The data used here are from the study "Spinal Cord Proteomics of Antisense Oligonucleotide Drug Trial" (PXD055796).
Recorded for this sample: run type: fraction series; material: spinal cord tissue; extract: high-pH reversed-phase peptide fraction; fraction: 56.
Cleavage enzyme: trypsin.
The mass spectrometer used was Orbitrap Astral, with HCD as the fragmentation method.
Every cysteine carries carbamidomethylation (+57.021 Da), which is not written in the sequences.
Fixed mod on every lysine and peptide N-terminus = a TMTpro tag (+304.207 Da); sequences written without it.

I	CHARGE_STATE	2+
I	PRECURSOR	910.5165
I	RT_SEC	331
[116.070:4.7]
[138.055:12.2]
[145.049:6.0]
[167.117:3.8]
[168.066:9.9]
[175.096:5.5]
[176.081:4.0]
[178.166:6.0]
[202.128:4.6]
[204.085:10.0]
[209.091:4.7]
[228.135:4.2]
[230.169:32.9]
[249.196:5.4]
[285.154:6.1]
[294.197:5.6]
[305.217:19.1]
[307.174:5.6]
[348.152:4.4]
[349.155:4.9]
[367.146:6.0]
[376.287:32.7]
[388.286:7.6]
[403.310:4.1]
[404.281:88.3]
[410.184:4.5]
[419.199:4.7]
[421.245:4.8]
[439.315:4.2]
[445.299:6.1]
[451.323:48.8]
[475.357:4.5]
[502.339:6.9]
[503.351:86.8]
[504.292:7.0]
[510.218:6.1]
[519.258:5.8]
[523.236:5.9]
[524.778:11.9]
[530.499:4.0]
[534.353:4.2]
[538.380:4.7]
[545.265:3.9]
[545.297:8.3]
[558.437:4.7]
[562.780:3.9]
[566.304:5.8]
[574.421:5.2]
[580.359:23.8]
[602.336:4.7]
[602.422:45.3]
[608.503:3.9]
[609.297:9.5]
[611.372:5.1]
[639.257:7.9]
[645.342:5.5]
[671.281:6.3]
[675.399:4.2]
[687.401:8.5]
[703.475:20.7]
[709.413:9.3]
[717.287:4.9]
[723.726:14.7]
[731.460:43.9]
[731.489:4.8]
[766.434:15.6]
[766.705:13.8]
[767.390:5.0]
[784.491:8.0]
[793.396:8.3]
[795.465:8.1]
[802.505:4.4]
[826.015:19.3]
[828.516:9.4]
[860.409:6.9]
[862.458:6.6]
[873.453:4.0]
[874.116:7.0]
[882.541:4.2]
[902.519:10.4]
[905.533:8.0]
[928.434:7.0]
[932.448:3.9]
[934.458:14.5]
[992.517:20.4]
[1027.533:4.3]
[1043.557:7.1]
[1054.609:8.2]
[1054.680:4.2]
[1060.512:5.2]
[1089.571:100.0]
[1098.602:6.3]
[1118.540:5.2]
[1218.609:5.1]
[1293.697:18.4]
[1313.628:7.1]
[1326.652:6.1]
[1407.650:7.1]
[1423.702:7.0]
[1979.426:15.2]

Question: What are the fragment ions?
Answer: a1 (376.287) | b1 (404.281) | y1 (451.323) | a2 (475.357) | b2 (503.351) | internal-PPEGE (510.218) | y7^2+ (545.297) | a3 (574.421) | y2 (580.359) | b3 (602.422) | internal-PPEGEE (639.257) | y3 (709.413) | b4 (731.460) | y4 (766.434) | b5 (828.516) | y6 (992.517) | b7 (1054.609) | y7 (1089.571) | y8 (1218.609)

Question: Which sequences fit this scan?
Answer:
  VVVEPPEGEEK	confident